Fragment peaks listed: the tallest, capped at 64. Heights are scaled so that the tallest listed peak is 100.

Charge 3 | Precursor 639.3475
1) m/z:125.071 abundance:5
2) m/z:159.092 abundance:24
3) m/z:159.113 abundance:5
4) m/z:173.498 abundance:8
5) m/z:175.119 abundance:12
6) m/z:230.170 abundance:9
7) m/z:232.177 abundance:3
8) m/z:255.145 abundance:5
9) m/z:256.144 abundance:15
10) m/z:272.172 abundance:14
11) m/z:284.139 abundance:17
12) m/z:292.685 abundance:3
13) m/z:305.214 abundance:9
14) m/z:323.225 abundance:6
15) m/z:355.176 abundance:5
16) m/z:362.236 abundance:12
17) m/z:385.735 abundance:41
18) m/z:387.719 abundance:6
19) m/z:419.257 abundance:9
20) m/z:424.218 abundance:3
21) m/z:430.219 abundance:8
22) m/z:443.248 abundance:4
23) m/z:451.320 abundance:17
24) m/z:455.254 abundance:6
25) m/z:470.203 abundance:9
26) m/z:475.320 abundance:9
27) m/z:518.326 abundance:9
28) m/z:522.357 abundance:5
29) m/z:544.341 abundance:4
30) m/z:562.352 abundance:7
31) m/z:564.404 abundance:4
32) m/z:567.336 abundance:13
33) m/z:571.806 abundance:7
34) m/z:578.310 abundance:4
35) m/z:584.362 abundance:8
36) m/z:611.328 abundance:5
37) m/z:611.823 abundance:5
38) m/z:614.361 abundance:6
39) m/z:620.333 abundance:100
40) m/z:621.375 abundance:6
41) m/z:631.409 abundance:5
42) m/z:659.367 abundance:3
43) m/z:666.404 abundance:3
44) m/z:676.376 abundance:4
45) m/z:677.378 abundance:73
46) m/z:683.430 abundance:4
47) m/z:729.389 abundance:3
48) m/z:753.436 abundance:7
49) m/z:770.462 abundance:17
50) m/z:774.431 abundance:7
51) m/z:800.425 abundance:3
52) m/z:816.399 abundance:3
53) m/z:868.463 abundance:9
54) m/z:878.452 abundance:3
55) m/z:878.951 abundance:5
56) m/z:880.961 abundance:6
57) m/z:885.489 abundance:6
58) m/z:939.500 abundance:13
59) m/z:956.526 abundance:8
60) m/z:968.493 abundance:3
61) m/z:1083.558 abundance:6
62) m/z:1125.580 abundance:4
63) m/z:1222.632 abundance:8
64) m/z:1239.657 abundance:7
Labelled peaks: 175.119 y1 +R, 272.172 y2 +P, 584.362 y5 +GVR, 292.685 y5^2, 683.430 y6 +V, 770.462 y7 +S, 385.735 y7^2, 885.489 y8 +D, 443.248 y8^2, 956.526 y9 +A, 571.806 y10^2 +W, 1239.657 y11 +P, 620.333 y11^2, 362.236 b1 +(tmtpro)-G, 475.320 b2 +L, 562.352 b3 +S, 677.378 b4 +D, 774.431 b5 +P, 255.145 y2-NH3, 567.336 y5-NH3, 666.404 y6-NH3, 753.436 y7-NH3, 868.463 y8-NH3, 939.500 y9-NH3, 1125.580 y10-NH3, 1222.632 y11-NH3, 611.328 y11-H2O^2, 611.823 y11-NH3^2, 544.341 b3-H2O, 659.367 b4-H2O, 256.144 PW-CO internal, 284.139 PW internal, 355.176 PWA internal, 470.203 DPWA internal, 159.092 immonium W, 305.214 whole tag
Top candidate: (tmtpro)-GLSDPWADSVGVRPR
Probability correct: 99%
Formula: C78[13C]7H135N23[15N]2O25 | Precursor mass error: -1.6 ppm | Share of listed intensity explained: 76% | Organism: Rattus norvegicus | Observed mass: 1915.021 Da | Residues the ladder does not order: G11-R13

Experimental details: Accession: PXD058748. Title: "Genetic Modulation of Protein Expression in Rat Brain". The sample is from Rattus norvegicus. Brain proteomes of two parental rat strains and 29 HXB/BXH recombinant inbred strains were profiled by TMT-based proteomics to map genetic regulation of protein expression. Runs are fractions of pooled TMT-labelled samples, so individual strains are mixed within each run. Conditions of this sample: material: whole brain. Proteolysis was carried out with trypsin. Instrument = Orbitrap Fusion; fragmentation = HCD.